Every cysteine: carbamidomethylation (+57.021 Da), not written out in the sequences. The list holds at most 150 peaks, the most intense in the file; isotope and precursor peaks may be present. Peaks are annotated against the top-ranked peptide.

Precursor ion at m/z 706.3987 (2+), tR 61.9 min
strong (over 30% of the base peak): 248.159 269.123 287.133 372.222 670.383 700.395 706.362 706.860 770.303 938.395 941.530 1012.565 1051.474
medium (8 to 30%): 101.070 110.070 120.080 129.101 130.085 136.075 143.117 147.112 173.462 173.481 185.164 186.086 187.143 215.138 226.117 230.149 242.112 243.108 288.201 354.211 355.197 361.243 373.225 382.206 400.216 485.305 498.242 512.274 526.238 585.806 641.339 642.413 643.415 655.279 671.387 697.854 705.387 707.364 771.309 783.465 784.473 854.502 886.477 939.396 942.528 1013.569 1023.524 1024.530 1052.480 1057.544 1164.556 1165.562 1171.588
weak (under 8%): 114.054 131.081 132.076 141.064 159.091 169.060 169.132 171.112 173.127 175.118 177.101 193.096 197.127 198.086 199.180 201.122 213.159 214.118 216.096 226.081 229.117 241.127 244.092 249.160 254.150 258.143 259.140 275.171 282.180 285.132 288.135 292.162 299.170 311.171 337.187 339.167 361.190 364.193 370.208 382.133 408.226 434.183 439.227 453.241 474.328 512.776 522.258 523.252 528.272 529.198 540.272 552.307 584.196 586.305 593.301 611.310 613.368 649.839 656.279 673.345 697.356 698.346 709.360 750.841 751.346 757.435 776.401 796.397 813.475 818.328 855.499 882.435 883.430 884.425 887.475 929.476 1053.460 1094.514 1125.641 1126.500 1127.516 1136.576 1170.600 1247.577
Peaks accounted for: 147.11 y1 +K | 275.17 y2 +Q | 372.22 y3 +P | 485.31 y4 +I | 613.37 y5 +Q | 670.38 y6 +G | 783.47 y7 +L | 854.50 y8 +A | 941.53 y9 +S | 1012.57 y10 +A | 1125.64 y11 +I | 186.09 b2 +AN | 287.13 b3 +T | 400.22 b4 +I | 129.10 y1-18 | 130.09 y1-17 | 258.14 y2-17 | 354.21 y3-18 | 355.20 y3-17 | 169.06 b2-17 | 269.12 b3-18 | 382.21 b4-18 | 453.24 b5-18 | 540.27 b6-18 | 611.31 b7-18 | 259.14 a3 | 299.17 internal LGQ | 370.21 internal ALGQ | 101.07 imm. Q | 288.14 b3+i | 373.23 y3+i | 671.39 y6+i | 784.47 y7+i | 855.50 y8+i | 942.53 y9+i | 1013.57 y10+i
What it could be:
1. ANTIASALGQIPQK: 99%
Mods: none
Theoretical neutral mass: 1410.7831 Da
Error: -0.2 ppm
Share of listed intensity explained: 34%
Cleavages seen: 12 of 13
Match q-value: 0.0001

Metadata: Sample organism: Labeo rohita. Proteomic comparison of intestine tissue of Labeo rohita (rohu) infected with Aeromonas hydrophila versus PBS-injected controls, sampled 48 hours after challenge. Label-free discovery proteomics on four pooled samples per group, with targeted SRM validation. The sample: material: intestine tissue; treatment: vehicle (PBS injection); time: 48 hours post infection. Enzyme: trypsin. These are HCD spectra acquired on Orbitrap Fusion.